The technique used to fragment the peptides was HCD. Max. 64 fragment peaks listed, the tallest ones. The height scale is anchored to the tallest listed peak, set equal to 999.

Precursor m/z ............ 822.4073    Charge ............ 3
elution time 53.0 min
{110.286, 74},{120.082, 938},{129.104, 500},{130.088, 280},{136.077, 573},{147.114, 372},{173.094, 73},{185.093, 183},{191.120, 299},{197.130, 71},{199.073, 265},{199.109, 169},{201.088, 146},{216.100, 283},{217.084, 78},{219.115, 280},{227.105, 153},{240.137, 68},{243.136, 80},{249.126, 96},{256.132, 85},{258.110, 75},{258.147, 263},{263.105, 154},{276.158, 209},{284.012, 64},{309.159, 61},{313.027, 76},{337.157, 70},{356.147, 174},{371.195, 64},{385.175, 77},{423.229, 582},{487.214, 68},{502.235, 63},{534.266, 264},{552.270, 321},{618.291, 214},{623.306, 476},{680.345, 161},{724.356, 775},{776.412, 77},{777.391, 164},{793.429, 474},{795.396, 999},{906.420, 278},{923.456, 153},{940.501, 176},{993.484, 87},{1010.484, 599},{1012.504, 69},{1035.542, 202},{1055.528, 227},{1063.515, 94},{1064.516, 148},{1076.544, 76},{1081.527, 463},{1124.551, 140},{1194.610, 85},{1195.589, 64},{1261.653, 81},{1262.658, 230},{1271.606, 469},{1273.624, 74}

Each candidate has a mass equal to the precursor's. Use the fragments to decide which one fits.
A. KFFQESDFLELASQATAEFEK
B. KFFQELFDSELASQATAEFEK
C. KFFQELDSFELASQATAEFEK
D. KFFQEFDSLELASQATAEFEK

KFFQELFDSELASQATAEFEK, candidate B. Matching the b and y ions to the spectrum gives 13 for A, 16 for B, 14 for C and 13 for D.

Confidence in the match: 99%
Matched peaks: [(120.082, "immonium F"), (129.104, "y1-H2O"), (130.088, "y1-NH3"), (147.114, "y1"), (173.094, "internal AT"), (199.073, "internal SE-H2O"), (201.088, "internal AE"), (216.100, "internal SQ"), (217.084, "internal SE"), (243.136, "internal EL"), (258.110, "internal QE"), (258.147, "y2-H2O"), (263.105, "internal FD"), (276.158, "y2"), (371.195, "internal QEL"), (423.229, "y3"), (552.270, "y4"), (623.306, "y5"), (680.345, "b5"), (724.356, "y6"), (776.412, "b6-NH3"), (777.391, "y7-H2O"), (793.429, "b6"), (795.396, "y7"), (906.420, "y8-NH3"), (923.456, "y8"), (940.501, "b7"), (1010.484, "y9"), (1055.528, "b8"), (1063.515, "y10-H2O"), (1081.527, "y10"), (1124.551, "b9-H2O"), (1194.610, "y11"), (1271.606, "b10")]